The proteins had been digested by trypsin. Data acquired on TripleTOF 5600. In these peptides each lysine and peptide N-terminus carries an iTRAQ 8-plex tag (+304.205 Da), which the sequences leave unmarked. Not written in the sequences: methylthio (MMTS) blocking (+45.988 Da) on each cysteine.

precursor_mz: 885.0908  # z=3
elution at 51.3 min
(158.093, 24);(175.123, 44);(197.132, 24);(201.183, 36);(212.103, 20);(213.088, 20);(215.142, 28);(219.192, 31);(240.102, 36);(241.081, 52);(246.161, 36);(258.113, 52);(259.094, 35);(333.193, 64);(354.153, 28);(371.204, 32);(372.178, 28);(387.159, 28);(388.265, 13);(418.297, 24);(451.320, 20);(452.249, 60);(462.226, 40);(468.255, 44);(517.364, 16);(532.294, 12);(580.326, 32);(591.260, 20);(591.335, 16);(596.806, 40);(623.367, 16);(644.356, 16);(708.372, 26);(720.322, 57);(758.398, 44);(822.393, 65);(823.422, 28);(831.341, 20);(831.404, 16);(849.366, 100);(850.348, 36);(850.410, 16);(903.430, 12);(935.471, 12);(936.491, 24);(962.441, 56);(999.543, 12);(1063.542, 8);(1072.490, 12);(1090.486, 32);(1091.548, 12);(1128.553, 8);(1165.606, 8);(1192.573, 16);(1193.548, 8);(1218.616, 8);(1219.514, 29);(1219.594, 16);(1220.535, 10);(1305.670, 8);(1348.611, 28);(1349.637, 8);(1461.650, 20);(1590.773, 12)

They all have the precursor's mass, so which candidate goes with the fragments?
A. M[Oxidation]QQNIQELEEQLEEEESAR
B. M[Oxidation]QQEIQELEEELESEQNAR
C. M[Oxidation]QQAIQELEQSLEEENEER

M[Oxidation]QQNIQELEEQLEEEESAR, option A.

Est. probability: 99%
Peaks accounted for: {"y1-NH3": 158.093, "y3": 333.193, "b1": 452.249, "y4": 462.226, "b3": 708.372, "y6": 720.322, "b4": 822.393, "y7-H2O": 831.341, "y7": 849.366, "y8": 962.441, "b6-CH4SO": 999.543, "b6": 1063.542, "y9-H2O": 1072.490, "y9": 1090.486, "b7": 1192.573, "b8": 1305.670, "y11": 1348.611, "y12": 1461.650}